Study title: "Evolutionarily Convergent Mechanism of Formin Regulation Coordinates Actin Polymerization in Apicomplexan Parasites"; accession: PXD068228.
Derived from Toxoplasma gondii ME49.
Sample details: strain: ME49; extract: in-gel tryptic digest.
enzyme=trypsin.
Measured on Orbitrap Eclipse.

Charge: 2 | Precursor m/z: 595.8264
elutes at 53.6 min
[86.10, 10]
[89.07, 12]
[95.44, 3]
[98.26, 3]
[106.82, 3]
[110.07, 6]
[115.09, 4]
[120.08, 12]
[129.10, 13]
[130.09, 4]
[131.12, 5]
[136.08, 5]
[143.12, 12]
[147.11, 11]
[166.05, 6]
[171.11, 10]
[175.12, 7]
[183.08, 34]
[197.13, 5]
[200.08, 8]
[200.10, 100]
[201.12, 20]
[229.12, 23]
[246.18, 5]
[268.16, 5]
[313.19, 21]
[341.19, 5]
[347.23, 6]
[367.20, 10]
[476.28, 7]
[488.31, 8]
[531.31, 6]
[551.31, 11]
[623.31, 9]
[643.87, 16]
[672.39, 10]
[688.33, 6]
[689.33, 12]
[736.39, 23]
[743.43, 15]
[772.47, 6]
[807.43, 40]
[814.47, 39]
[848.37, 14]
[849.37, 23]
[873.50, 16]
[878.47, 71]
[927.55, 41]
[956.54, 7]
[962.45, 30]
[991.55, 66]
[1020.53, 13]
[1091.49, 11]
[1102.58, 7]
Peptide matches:
  AQLAALM[+15.9949]ESIK	near certain
Chemical formula: C51H91N13O17S
Calculated monoisotopic mass: 1189.6377 Da
Share of listed intensity explained: 65%
Bonds covered: 8 of 10
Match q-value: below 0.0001
Protein: U1 snRNP-associated protein Usp106, putative (TGME49_262960, A0A125YN00)
Species: Toxoplasma gondii
Fragment annotation: 147.11 [y1], 347.23 [y3], 476.28 [y4], 623.31 [y5], 736.39 [y6], 807.43 [y7], 878.47 [y8], 991.55 [y9], 200.10 [b2], 313.19 [b3], 129.10 [y1-H2O], 130.09 [y1-NH3], 672.39 [y6-CH4SO], 743.43 [y7-CH4SO], 814.47 [y8-CH4SO], 927.55 [y9-CH4SO], 1102.58 [y10-NH3], 551.31 [y10-H2O(2+)], 183.08 [b2-NH3], 367.20 [b4-NH3], 201.12 [internal-SI], 86.10 [imm. L/I]